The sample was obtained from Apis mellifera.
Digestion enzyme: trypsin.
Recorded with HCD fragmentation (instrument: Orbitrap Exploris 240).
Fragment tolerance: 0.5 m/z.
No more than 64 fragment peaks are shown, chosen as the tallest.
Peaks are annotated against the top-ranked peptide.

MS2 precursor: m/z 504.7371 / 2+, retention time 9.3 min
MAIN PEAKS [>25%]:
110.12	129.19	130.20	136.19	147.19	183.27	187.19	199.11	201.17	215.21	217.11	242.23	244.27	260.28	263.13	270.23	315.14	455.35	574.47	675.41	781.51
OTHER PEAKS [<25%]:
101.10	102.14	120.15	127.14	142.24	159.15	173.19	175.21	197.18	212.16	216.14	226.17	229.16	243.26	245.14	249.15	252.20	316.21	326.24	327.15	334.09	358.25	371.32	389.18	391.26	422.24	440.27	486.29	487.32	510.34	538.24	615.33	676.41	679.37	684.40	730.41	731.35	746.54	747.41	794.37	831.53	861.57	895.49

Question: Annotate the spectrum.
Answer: 120.15 a1 | 129.19 y1-H2O | 147.19 y1 | 242.23 y2-H2O | 252.20 y4(2+) | 260.28 y2 | 263.13 b2 | 334.09 b3 | 371.32 y3-H2O | 389.18 y3 | 486.29 y4-NH3 | 574.47 y5 | 675.41 y6 | 676.41 y6+i | 746.54 y7 | 861.57 y8

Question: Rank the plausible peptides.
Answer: M(+15.99)DATANELK
How sure: 99%
Not ruled out: none in contention

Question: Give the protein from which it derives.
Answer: Protein disulfide-isomerase (LOC551435, A0A7M7SQD3), residues 423 to 431.

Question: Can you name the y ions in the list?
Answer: y1, y2, y3, y4, y5, y6, y7 and y8.

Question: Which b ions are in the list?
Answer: b2 and b3.